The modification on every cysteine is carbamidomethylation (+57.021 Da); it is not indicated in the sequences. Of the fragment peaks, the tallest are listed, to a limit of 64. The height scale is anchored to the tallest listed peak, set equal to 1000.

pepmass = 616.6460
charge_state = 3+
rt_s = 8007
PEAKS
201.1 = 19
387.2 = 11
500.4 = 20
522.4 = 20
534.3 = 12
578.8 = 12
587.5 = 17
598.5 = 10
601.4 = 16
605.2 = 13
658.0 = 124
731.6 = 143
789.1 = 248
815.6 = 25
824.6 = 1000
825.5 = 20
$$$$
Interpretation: SLADFASLCFHVPFTK[+8.0142]
P(correct): 0.99
Molecular formula: C80[13C]6H126N18[15N]2O23S
Monoisotopic mass: 1846.9167 Da
Share of listed intensity explained: 94%
Bond coverage: 5 of 15
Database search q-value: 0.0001
Protein match: 3-hydroxy-3-methylglutaryl coenzyme A synthase (mvaS, A0A0H3KAI2)
Observed mass: 1846.916 Da
Order taken from the database: S1-L2, A6-L8, C9-K16
Fragment matches: 824.6 = y14++, 789.1 = y13++, 731.6 = y12++, 658.0 = y11++, 815.6 = y14-H2O++, 522.4 = y8++, 201.1 = b2, 534.3 = b5, 387.2 = b4

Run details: Material from Staphylococcus aureus subsp. aureus str. Newman was analysed. Peptides were generated by digestion with trypsin. Method used for fragmentation: CID. Fragment tolerance: 0.5 m/z.